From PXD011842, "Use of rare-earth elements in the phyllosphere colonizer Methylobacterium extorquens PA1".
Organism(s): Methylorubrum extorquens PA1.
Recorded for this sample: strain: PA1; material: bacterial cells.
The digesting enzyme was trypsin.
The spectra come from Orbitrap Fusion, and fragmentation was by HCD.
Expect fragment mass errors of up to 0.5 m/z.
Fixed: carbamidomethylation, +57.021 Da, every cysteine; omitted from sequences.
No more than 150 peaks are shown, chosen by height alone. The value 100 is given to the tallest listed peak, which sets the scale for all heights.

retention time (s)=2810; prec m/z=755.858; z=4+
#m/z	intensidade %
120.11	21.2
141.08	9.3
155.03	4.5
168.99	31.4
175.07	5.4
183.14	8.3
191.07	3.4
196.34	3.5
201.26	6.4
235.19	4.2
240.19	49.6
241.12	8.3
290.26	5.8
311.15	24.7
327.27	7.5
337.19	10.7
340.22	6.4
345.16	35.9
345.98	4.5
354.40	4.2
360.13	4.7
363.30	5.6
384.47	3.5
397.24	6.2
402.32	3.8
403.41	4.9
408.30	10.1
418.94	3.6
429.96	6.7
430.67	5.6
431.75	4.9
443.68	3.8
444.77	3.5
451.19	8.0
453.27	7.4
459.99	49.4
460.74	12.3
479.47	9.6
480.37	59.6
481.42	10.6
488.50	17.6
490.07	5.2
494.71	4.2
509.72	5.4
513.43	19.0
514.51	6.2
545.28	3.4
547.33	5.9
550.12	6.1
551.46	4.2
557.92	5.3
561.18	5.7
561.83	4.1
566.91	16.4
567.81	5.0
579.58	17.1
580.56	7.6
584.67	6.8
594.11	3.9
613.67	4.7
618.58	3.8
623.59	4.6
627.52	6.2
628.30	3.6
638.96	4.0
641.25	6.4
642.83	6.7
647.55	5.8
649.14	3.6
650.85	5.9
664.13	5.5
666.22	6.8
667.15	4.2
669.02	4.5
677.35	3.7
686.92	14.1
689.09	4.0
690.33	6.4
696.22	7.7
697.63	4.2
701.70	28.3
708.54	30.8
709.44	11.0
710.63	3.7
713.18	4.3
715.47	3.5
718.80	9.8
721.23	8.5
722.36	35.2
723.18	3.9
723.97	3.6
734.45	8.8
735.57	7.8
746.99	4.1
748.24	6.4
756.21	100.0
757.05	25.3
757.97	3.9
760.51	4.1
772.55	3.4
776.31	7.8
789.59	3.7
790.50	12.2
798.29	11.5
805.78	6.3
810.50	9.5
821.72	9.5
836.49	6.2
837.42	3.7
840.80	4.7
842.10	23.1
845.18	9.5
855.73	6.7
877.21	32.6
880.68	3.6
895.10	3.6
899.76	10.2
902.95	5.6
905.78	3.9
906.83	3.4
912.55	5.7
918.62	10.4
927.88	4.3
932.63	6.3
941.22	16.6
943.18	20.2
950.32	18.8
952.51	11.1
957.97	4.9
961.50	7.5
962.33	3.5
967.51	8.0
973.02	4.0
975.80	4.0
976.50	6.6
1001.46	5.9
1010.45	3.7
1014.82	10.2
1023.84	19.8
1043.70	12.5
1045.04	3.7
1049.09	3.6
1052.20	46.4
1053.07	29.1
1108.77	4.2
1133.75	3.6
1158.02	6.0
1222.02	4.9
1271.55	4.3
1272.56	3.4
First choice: MSPHENPSVETRTESDTFGPIEVPAHR
Confidence in the match: 99%
Modifications: none
Molecular formula: C128H198N38O45S
Intensity explained: 28%
Cleavages seen: 12 of 26
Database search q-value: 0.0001
Source protein: Fumarate hydratase class II (fumC, A0AAX3W8Y6)
Protein's organism: Methylorubrum extorquens
Order not fixed by the main ion series: M1-H4, E5-E10, T11-S15, P24-H26
Fragment ions: y1 +R at 175.07, y4 +PAH at 480.37, y5 +V at 579.58, y6 +E at 708.54, y7 +I at 821.72, y8 +P at 918.62, y8++ at 459.99, y9 +G at 975.80, y9++ at 488.50, b4 at 453.27, b10 at 1108.77, b15++ at 842.10, b16++ +D at 899.76, b17++ +T at 950.32, b18++ +F at 1023.84, b19++ +G at 1052.20, b22++ +PIE at 1222.02, b2-H2O at 201.26, b9-H2O at 961.50, b17-H2O++ at 941.22, immonium F at 120.11, y4 M+1 at 481.42, y5 M+1 at 580.56, y6 M+1 at 709.44, b9-H2O M+1 at 962.33